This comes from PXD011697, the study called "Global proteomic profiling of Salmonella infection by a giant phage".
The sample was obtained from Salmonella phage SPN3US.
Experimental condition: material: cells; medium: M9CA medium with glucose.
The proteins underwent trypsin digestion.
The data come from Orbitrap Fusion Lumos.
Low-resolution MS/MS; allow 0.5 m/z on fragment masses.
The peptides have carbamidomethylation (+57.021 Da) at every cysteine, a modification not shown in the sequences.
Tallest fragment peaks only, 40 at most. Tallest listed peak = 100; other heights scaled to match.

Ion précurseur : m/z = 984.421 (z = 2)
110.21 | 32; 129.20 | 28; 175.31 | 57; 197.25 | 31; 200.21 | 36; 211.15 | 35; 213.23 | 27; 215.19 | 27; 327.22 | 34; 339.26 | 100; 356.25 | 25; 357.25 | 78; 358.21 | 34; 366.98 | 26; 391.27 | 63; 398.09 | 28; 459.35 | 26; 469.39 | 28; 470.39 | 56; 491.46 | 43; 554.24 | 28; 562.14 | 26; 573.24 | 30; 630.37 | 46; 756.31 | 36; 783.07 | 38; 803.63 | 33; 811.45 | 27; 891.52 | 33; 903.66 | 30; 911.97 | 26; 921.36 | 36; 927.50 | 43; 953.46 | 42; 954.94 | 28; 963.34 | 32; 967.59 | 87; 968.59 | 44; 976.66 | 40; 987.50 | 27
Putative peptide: ELNICTGCGPGAM[Oxidation]EAPM[Oxidation]K
Assignment confidence: good, 90%
Other contenders: none found
Molecular formula: C78H130N22O29S4; Monoisotopic mass: 1966.8257 Da; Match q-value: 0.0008; Precursor neutral mass: 1966.827 Da; Residues whose order the peaks leave open: E1-N3, T6-G9, P10-A15, P16-K18
Marked peaks:
* 129.20 = y_1-H2O
* 215.19 = a_2
* 339.26 = b_3-H2O
* 357.25 = b_3
* 391.27 = y_3
* 470.39 = b_4
* 630.37 = b_5
* 963.34 = y_9
* 987.50 = b_9-H2O